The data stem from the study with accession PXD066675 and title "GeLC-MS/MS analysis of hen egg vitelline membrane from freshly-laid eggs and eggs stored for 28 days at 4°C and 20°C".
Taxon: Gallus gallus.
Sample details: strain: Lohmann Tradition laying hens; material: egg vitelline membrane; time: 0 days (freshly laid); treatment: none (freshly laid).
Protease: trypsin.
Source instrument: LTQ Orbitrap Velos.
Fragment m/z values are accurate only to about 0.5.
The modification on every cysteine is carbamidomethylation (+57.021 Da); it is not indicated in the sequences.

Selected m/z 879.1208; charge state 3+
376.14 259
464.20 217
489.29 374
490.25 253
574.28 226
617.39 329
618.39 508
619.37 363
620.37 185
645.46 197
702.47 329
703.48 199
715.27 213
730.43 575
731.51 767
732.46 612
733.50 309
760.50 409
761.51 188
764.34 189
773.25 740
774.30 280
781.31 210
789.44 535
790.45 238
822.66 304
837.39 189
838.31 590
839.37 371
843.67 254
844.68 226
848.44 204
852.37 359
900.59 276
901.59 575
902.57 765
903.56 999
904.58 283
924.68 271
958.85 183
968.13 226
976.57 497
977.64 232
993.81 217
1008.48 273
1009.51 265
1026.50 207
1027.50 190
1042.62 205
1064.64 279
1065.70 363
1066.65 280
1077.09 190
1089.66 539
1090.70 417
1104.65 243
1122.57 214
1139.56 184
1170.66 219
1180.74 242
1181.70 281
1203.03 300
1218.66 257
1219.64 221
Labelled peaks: 574.28 y6; 645.46 y7 or b5; 702.47 y8; 760.50 b6; 761.51 b6+i; 789.44 y9; 790.45 y9+i; 903.56 y10; 904.58 y10+i; 976.57 b8; 977.64 b8+i; 1089.66 y11; 1090.70 y11+i; 1104.65 b9; 1203.03 b22^2; 1218.66 y12; 1219.64 y12+i
Candidate peptides:
1. VLLRYDSEKAELEWNSGATAAVGR: 0.99
Precursor mass error: +0.1 ppm
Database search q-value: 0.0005
From protein: Apolipoprotein B (APOB, A0A8V0XV56)
Residues: 1157-1180
Organism: Gallus gallus
Observed mass: 2634.341 Da
Residues the ladder does not order: V1-D6, S7-E8, A10-L12, G17-A18, T19-V22, G23-R24